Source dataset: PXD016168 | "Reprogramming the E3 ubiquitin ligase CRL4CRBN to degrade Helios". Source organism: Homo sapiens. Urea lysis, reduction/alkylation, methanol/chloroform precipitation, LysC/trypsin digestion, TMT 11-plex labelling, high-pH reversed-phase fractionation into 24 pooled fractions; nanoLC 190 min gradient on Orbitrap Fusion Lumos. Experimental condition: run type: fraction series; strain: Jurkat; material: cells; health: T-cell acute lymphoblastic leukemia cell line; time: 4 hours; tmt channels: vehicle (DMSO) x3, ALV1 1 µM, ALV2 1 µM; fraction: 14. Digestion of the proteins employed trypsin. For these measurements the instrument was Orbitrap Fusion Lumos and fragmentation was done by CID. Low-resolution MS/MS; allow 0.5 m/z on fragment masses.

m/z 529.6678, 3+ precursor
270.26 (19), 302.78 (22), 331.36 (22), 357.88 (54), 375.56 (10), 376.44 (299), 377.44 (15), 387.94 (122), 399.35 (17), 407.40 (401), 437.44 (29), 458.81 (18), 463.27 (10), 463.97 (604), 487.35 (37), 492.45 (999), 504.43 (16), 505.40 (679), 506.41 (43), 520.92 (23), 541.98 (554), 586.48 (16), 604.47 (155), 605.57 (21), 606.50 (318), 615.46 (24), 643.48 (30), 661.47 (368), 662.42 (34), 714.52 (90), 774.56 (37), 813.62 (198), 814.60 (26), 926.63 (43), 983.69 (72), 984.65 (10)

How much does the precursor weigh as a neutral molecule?
1585.982 Da, the result of (m/z minus 1.00728) times 3.

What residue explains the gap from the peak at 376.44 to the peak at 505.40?
Observed 128.96, residue mass 129.04, matched to glutamate (E).

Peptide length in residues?
11 residues in total.

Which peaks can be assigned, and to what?
ion	m/z
y1	376.44
y2	505.40
y3	604.47
y3(2+)	302.78
y4	661.47
y4(2+)	331.36
y5	774.56
y5(2+)	387.94
y6(2+)	437.44
b4	615.46
b5	714.52
b5(2+)	357.88
b6	813.62
b6(2+)	407.40
b7	926.63
b7(2+)	463.97
b8	983.69
b8(2+)	492.45
b9(2+)	541.98
b10(2+)	606.50
y4-H2O	643.48
y1+i	377.44
y2+i	506.41
y3+i	605.57
y4+i	662.42
b6+i	814.60
b8+i	984.65

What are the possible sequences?
[TMT6plex]-GTNIVVLGVEK[TMT6plex]
P(correct): 99%

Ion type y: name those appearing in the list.
y1, y2, y3, y4, y5 and y6.

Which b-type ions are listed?
b4, b5, b6, b7, b8, b9 and b10.

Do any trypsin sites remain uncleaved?
No site was missed.